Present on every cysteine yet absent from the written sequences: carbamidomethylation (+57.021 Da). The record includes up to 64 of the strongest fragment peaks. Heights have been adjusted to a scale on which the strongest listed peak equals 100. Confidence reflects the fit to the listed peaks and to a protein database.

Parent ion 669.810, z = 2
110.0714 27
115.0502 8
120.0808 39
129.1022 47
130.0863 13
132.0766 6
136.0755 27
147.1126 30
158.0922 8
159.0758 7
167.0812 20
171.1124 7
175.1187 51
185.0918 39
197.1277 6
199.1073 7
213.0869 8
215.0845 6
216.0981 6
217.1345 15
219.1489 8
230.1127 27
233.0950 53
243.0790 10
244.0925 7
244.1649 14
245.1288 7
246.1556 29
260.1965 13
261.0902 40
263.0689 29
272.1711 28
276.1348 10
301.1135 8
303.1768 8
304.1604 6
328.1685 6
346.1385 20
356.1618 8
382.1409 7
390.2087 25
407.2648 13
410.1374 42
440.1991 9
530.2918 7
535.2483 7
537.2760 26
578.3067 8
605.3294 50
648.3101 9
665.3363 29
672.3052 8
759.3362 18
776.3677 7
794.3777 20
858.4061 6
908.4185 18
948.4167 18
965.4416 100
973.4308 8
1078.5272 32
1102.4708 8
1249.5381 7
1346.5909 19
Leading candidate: EMIGNEQFSQR
P(correct): 99%
Other candidates: n/a
Modifications: none
Molecular formula: C55H87N17O20S
Calculated monoisotopic mass: 1337.6034 Da
Matched intensity: 45%
Bonds covered: 9 of 10
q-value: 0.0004
Protein: SFRICE_000344 (LOC118277855, A0A2H1WPP5)
Position in protein: 14-24
Species: Spodoptera frugiperda
Precursor neutral mass: 1337.605 Da
Fragment ions: 120.08 imm F, 158.09 y1-NH3, 171.11 internal IG, 175.12 y1, 216.10 internal SQ, 233.10 a2, 243.08 b2-H2O, 244.09 internal NE, 261.09 b2, 276.13 internal QF, 301.11 internal GNE, 303.18 y2, 356.16 b3-H2O, 390.21 y3, 537.28 y4, 648.31 y5-NH3, 665.34 y5, 776.37 y6-H2O, 794.38 y6, 908.42 y7, 948.42 y8-NH3, 965.44 y8, 1078.53 y9

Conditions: Species in the dataset: Spodoptera frugiperda and Trichoplusia ni. Proteins were digested with trypsin. The software merged each recognised isotope cluster into one peak at charge 1.